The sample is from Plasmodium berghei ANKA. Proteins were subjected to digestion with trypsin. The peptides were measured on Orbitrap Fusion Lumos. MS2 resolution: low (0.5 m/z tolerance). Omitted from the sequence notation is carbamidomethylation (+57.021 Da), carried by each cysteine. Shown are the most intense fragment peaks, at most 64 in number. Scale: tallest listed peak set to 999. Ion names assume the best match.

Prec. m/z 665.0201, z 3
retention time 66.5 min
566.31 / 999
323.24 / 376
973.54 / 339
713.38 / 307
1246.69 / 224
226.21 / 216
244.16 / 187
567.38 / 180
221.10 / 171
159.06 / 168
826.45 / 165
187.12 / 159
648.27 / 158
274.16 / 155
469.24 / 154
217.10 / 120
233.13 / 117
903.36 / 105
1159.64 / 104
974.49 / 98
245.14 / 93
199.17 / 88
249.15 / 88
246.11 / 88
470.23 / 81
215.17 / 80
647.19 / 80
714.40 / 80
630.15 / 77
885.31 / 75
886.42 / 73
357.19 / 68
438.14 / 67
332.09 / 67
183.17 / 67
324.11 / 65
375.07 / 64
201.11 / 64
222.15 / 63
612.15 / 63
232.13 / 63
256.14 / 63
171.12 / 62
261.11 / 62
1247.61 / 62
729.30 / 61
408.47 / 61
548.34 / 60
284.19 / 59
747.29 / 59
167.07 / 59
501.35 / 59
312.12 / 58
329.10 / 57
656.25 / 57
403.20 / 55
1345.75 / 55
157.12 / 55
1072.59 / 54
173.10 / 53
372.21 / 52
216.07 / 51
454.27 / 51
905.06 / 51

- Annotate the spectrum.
  y2 +PK 244.16; y3 +K 372.21; y3 2+ 187.12; y4 +P 469.24; y5 +P 566.31; y6 +F 713.38; y7 +I 826.45; y8 +F 973.54; y9 +V 1072.59; y10 +S 1159.64; y11 +S 1246.69; y12 +V 1345.75; b2 +IC 274.16; b3 +T 375.07; b6 +GSE 648.27; b7 +V 747.29; y5-H2O 548.34; b2-H2O 256.14; b6-H2O 630.15; b9-H2O 903.36; y2-H2O or y4-H2O 2+ 226.21; y5 iso1 567.38; y8 iso1 974.49; y11 iso1 1247.61

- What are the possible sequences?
  ICTGSEVSSVFIFPPKPK
Chance of being right: 0.99